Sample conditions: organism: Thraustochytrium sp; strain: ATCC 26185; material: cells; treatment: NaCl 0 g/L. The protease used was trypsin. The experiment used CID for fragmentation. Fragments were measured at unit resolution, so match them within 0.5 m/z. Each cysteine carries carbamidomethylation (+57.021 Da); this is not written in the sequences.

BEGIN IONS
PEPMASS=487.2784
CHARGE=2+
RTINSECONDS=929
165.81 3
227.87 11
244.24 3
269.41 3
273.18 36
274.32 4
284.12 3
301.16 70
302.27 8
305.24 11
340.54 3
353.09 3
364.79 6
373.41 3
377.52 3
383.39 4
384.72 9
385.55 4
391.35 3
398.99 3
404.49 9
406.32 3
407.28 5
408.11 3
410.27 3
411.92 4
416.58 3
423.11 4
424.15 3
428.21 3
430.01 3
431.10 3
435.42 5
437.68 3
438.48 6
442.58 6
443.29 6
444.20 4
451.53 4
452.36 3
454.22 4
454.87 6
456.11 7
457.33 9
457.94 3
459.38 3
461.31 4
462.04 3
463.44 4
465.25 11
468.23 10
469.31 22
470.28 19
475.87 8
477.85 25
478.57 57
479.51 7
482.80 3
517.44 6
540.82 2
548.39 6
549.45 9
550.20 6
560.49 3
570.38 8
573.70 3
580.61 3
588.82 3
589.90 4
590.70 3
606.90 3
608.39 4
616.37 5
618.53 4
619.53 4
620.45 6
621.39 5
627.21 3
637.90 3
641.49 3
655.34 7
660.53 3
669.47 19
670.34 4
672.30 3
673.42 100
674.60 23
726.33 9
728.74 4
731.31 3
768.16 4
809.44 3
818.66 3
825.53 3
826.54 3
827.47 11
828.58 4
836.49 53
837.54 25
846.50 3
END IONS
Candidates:
  HYGVLVGTK (0.99)
PTMs: none
Theoretical neutral mass: 972.5393 Da
Explained intensity: 53%
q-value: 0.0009
Observed mass: 972.542 Da
Explained peaks: a(2) (273.18), b(2) (301.16), y(3) (305.24), y(4) (404.49), b(4) (457.33), prec-H2O^2 (478.57), y(5) (517.44), b(5) (570.38), b(6) (669.47), b(6) iso1 (670.34), y(7) (673.42), y(7) iso1 (674.60), b(7) (726.33), b(8)-H2O (809.44), b(8) (827.47), b(8) iso1 (828.58), y(8) (836.49), y(8) iso1 (837.54)